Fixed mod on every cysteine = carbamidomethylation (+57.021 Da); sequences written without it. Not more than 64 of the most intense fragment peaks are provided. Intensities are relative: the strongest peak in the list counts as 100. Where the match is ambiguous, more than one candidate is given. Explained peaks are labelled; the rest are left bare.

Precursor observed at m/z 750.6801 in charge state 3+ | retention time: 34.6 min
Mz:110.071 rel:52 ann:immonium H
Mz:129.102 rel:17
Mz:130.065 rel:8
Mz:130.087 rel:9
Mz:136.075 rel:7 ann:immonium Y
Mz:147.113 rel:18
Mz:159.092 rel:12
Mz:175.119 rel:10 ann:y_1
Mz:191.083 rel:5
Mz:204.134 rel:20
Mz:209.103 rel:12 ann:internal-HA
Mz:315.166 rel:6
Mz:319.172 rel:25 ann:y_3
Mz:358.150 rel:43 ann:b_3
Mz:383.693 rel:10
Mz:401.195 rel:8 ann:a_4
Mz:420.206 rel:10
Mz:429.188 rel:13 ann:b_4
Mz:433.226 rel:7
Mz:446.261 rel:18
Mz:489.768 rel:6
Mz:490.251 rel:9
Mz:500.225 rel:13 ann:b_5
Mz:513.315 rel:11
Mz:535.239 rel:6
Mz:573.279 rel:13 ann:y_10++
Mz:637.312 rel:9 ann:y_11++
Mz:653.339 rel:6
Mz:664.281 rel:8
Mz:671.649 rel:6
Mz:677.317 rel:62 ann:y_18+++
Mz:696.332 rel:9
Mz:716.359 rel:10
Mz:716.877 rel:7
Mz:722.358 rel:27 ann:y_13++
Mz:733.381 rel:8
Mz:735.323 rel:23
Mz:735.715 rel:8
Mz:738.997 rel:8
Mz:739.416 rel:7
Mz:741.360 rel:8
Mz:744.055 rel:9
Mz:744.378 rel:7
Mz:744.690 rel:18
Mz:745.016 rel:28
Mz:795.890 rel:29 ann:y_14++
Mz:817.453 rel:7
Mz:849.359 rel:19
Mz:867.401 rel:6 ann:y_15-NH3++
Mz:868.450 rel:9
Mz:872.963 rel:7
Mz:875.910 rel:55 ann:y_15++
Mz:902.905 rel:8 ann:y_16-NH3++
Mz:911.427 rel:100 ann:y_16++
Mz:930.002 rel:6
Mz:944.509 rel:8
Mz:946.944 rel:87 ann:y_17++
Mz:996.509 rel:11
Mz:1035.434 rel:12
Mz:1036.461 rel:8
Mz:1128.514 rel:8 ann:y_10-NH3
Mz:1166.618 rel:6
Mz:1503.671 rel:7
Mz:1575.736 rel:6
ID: YGHAACFGLQPGCLRQDGSR (prob. 90%)
PTMs: only the fixed ones
Bond coverage: 10 of 19
Observed mass: 2249.018 Da
Stretches of unproven order: Y1-G2, G8-L9, P11-D17, G18-S19

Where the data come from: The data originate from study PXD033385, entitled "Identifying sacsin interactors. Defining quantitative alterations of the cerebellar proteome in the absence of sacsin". The study covers Homo sapiens and Mus musculus. Recorded for this sample: strain: C57BL/6; material: cerebellum; genotype: wild type; extract: whole tissue lysate (8 M urea); method: Orbitrap Exploris 480. The enzyme used for digestion was trypsin. Ions fragmented via HCD.